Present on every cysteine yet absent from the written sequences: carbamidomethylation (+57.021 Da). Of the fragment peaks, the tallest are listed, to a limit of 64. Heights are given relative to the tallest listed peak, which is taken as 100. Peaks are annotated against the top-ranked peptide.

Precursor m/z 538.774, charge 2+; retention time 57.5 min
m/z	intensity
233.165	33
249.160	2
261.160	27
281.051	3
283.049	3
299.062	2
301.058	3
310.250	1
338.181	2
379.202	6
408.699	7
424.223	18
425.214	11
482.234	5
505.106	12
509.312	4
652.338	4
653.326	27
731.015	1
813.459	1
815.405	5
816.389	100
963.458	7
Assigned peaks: 816.389 y6; 233.165 a2; 261.160 b2; 653.326 y5; 424.223 b3; 425.214 y3; 408.699 y6^2; 963.458 y7; 482.234 y7^2; 652.338 b5; 338.181 y2
Interpretation: IFYIN[Deamidated]SYR
Confidence in the match: secure, 98%
Modified residues: deamidation on N5; Molecular formula: C52H73N11O14; Calculated monoisotopic mass: 1075.5338 Da; Explained intensity: 85%; Backbone bonds with an ion: 5 of 7; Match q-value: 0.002; Source protein: Merozoite surface protein MSA180 (PF3D7_1014100, Q8IJQ4); Neutral mass: 1075.533 Da

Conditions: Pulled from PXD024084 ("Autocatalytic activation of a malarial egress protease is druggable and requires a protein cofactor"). Organism of origin: Plasmodium falciparum 3D7. The study examines how the malaria parasite egress protease SERA6 is activated at egress. Internally HA-tagged SERA6 (SERA6-mTAP) was immunoprecipitated from schizonts sampled over the course of egress. Coomassie-stained gel bands were analysed by peptide mapping to define the processed SERA6 species and co-purifying proteins. Sample details: material: schizonts (in human erythrocytes); extract: anti-HA immunoprecipitate, SDS-PAGE gel band; fraction: gel band J. Proteins were subjected to digestion with trypsin. The mass spectrometer used was Orbitrap Fusion Lumos, with CID as the fragmentation method.